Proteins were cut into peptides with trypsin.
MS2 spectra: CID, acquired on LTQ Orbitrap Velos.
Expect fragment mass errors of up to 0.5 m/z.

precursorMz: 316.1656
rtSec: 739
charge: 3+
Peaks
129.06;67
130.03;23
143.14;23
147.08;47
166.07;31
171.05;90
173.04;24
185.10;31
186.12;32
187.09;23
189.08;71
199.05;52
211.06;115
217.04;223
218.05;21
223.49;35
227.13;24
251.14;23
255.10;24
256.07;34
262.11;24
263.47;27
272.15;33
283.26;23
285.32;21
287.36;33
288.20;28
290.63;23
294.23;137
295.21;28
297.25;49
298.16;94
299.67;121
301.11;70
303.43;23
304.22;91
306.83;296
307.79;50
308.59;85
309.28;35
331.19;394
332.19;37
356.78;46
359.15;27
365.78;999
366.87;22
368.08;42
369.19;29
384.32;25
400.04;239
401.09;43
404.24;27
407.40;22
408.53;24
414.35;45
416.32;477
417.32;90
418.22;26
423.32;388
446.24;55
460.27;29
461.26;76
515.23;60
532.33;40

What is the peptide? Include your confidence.
TDVGKDPSK
Conf.: confident, 99%
Other contenders: none

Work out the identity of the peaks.
365.78 (y(7) 2+) | 331.19 (y(3)) | 423.32 (y(8) 2+) | 217.04 (b(2)) | 299.67 (b(6)-H2O 2+) | 298.16 (b(3)-H2O) | 308.59 (b(6) 2+) | 446.24 (y(4)) | 147.08 (y(1))

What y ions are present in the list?
y1, y3, y4, y7 and y8.

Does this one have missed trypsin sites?
1 in total, after K5.